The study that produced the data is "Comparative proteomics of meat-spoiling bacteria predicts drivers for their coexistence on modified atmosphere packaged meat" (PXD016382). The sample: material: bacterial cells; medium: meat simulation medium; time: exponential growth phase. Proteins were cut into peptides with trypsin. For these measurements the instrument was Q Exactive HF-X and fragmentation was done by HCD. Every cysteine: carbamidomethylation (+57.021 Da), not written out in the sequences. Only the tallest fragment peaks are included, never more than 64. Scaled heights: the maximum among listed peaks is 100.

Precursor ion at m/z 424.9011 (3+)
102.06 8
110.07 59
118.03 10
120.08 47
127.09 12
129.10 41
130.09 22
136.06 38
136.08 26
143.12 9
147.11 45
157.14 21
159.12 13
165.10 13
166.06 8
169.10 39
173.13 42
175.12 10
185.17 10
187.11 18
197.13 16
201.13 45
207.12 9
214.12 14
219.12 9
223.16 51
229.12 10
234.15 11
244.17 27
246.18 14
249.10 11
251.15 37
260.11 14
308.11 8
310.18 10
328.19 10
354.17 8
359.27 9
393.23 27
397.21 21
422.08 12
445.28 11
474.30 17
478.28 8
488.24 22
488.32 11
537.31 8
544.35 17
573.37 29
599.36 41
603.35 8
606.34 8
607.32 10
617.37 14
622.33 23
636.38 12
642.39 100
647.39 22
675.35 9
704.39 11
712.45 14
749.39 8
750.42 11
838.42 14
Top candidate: ALIHYADGEKR (confidence 35%) or another sequence or form (confidence 65%)
Precursor neutral mass: 1271.681 Da
Fragment annotation:
110.07  Imm-H
136.08  Imm-Y
157.14  a2
175.12  y1
488.24  y8^2
675.35  y6
838.42  y7